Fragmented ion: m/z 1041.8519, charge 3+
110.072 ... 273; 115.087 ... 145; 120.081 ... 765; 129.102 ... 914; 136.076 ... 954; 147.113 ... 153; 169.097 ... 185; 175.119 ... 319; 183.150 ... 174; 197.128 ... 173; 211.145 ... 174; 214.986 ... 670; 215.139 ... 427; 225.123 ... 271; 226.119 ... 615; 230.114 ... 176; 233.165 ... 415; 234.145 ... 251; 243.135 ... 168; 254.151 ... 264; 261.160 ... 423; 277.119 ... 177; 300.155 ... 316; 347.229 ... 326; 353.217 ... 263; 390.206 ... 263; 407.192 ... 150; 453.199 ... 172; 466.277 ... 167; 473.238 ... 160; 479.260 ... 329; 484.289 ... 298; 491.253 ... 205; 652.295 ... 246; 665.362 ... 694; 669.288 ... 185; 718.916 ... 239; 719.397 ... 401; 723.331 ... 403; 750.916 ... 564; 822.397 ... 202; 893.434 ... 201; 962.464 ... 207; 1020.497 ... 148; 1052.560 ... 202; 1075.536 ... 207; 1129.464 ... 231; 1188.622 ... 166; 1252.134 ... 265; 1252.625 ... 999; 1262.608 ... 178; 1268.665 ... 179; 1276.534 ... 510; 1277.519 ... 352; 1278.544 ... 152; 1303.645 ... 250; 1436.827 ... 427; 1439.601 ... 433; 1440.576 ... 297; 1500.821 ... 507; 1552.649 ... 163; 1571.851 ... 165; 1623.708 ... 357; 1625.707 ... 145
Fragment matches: 136.076 (immonium Y), 129.102 (y1-H2O), 120.081 (immonium F), 750.916 (y13++), 1276.534 (b11), 1500.821 (y13), 1439.601 (b12), 1436.827 (y13-CH4SO), 1623.708 (b14), 347.229 (y3), 484.289 (y4), 110.072 (immonium H), 353.217 (internal IAPA), 234.145 (y2), 718.916 (y13-CH4SO++), 1129.464 (b10), 669.288 (b5), 466.277 (y4-H2O), 1571.851 (y14), 147.113 (y1), 407.192 (b3)
Candidate peptides:
* KYDFDNTMGGFYIAPAFM[Oxidation]DKLVVHLSK	good, 90%
Modifications: oxidation on M18 | Precursor error: +3.0 ppm | Backbone bonds with an ion: 11 of 26 | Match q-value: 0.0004 | Protein: Ribulose bisphosphate carboxylase/oxygenase activase, chloroplastic (LOC100836073, I1IJ15) | Location: 112-138 | Organism: Brachypodium distachyon | Order not fixed by the main ion series: K1-D3, F4-D5, N6-G10, P15-V23

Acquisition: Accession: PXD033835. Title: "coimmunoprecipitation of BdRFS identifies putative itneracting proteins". Species sampled: Brachypodium distachyon. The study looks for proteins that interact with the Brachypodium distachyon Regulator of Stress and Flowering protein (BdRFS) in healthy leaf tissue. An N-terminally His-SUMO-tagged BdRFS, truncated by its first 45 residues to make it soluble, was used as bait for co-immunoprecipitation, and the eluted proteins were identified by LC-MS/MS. The sample: material: leaf; health: healthy; extract: co-immunoprecipitation eluate, in-gel trypsin digest. Peptides were generated by digestion with trypsin. Fragmentation was carried out by HCD, with Q Exactive HF as the instrument.